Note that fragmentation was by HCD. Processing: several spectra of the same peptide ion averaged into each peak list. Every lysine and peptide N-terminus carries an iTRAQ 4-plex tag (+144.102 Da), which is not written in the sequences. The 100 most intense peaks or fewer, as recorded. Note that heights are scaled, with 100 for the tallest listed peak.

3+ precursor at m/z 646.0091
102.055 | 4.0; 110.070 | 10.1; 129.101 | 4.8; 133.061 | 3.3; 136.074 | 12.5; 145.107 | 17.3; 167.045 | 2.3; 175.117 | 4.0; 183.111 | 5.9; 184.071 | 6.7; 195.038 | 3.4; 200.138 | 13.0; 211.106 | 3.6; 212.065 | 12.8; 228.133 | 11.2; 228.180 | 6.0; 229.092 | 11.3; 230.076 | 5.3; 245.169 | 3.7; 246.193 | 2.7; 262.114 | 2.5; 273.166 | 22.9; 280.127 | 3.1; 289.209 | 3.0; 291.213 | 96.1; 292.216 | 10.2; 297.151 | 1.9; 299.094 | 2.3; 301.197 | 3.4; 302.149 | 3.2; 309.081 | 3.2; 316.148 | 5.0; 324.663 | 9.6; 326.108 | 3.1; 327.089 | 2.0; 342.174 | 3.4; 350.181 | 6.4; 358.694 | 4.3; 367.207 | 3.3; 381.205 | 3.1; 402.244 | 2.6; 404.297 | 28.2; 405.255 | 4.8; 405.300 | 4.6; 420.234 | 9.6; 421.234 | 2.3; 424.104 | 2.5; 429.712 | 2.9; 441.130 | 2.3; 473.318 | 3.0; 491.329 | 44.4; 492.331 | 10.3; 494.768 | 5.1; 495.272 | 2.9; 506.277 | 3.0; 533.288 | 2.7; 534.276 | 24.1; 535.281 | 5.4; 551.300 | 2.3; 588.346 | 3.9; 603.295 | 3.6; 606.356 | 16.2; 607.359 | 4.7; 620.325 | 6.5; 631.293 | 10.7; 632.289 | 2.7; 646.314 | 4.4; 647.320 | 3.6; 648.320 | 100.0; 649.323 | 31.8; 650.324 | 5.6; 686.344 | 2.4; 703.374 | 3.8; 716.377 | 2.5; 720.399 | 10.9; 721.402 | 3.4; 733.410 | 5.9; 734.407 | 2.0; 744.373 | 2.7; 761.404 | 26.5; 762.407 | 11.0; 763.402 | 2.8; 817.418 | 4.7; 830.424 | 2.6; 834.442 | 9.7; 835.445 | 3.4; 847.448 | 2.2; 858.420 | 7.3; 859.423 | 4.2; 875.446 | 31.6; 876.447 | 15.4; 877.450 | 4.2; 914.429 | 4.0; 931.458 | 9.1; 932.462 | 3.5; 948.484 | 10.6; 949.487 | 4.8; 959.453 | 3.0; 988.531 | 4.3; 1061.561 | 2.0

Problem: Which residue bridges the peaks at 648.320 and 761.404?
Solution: The distance between the peaks is 113.084, which fits the residue mass of leucine or isoleucine (L/I), 113.084.

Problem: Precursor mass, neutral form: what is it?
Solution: The expression (m/z − 1.00728) × 3 evaluates to 1935.005 Da.

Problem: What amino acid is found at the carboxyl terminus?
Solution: Residue: lysine (K).

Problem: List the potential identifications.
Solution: QFNNININNNDSIK, probability 0.99

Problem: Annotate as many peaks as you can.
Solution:
145.11 cleaved tag
200.14 internal NI-CO
228.13 internal NI
229.09 internal NN
230.08 internal ND
245.17 a1+
262.11 internal FN
273.17 b1+
291.21 y1+
292.22 y1+ 13C
316.15 internal DSI
342.17 internal NNI
404.30 y2+
405.30 y2+ 13C
420.23 b2+
421.23 b2+ 13C
473.32 y3-H2O+
491.33 y3+
492.33 y3+ 13C
506.28 a3+
534.28 b3+
535.28 b3+ 13C
588.35 y4-H2O+
606.36 y4+
607.36 y4+ 13C
620.33 a4+
631.29 b4-NH3+
632.29 b4-NH3+ 13C
648.32 b4+
649.32 b4+ 13C
650.32 b4+ 13C2
703.37 y5-NH3+
720.40 y5+
721.40 y5+ 13C
733.41 a5+
734.41 a5+ 13C
744.37 b5-NH3+
761.40 b5+
762.41 b5+ 13C
763.40 b5+ 13C2
817.42 y6-NH3+
834.44 y6+
835.45 y6+ 13C
847.45 a6+
858.42 b6-NH3+
859.42 b6-NH3+ 13C
875.45 b6+
876.45 b6+ 13C
877.45 b6+ 13C2
931.46 y7-NH3+
932.46 y7-NH3+ 13C
948.48 y7+
949.49 y7+ 13C
988.53 b7+
1061.56 y8+

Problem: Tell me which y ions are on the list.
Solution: y1, y2, y3, y4, y5, y6, y7 and y8.

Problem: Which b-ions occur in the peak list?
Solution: b1, b2, b3, b4, b5, b6 and b7.

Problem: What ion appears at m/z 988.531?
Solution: m/z 988.531 is labelled b7+, which refers to the first 7 residues (QFNNINI), charge 1+.